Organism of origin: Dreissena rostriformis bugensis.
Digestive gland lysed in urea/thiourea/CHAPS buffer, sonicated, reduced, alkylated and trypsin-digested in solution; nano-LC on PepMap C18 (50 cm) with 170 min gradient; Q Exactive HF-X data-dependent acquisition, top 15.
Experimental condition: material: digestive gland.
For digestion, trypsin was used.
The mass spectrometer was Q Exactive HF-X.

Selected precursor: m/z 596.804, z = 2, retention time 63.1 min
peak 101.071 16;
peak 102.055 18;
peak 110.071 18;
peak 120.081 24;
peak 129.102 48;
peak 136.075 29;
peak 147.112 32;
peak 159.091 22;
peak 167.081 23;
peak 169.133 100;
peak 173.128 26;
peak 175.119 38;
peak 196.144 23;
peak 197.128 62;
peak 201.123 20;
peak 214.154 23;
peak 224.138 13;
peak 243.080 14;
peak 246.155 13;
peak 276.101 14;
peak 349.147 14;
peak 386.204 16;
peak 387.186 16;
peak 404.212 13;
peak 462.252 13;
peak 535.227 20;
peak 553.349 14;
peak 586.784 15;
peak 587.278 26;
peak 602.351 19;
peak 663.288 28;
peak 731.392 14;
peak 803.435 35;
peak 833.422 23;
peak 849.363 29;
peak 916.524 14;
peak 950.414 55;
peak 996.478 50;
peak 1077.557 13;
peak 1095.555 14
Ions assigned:
imm. Q: 101.07
imm. E: 102.06
y1-18: 129.10
imm. Y: 136.08
y1: 147.11
a2: 169.13
b2: 197.13
int(YGQ): 349.15
y3-18: 386.20
y3-17: 387.19
y3: 404.21
y7: 833.42
y8: 996.48
y9: 1095.56
Matches: {"PVYGQMIQEK": "confident, 99%"}
Mods: none | Chemical formula: C53H85N13O16S | Calculated mass: 1191.5958 Da | Bonds covered: 5 of 9 | Observed mass: 1191.593 Da | Peptide ends: one end was not made by the enzyme | Stretches of unproven order: G4-I7, Q8-E9